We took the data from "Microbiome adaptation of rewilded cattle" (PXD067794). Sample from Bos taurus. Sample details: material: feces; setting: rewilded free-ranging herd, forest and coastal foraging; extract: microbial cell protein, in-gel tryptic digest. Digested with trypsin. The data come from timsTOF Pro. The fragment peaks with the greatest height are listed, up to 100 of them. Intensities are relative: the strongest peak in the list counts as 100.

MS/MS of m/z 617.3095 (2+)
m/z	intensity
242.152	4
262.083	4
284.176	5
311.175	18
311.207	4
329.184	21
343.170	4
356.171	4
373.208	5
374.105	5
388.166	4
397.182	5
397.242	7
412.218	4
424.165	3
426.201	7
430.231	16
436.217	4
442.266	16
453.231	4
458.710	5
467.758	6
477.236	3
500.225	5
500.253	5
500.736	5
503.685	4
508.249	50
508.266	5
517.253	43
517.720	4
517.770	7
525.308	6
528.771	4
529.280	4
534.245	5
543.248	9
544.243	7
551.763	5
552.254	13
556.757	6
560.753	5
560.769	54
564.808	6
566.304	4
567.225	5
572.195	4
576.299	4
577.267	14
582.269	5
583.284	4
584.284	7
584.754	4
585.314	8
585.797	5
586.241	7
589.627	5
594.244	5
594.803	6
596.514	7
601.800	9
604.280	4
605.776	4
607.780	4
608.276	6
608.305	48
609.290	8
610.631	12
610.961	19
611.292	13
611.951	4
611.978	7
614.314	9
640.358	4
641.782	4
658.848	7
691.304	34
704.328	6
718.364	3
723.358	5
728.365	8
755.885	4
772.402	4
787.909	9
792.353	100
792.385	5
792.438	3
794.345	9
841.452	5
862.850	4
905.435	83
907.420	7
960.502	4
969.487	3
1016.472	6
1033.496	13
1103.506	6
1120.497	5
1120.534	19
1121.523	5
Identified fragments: 242.152 -> internal QL; 262.083 -> internal NM(+15.99); 311.175 -> b3-H2O; 329.184 -> b3; 373.208 -> y3; 388.166 -> y7-NH3++; 412.218 -> y4-H2O; 430.231 -> y4; 442.266 -> b4; 453.231 -> y8++; 508.249 -> y9-H2O++; 517.253 -> y9++; 525.308 -> b5-H2O; 528.771 -> y10-CH4SO++; 551.763 -> y10-H2O++; 552.254 -> y10-NH3++; 560.769 -> y10++; 577.267 -> y5; 585.314 -> p-CH4SO++; 608.305 -> p-H2O++; 691.304 -> y6; 792.353 -> y7; 905.435 -> y8; 1016.472 -> y9-NH3; 1033.496 -> y9; 1103.506 -> y10-NH3; 1120.534 -> y10
Potential peptides:
- ISQLTNM(+15.99)GPT(+27.99)K (0.90)
Chemical formula: C51H88N14O19S; Calculated mass: 1232.6071 Da; Intensity explained: 59%; Bonds covered: 8 of 10; Order taken from the database: P9-K11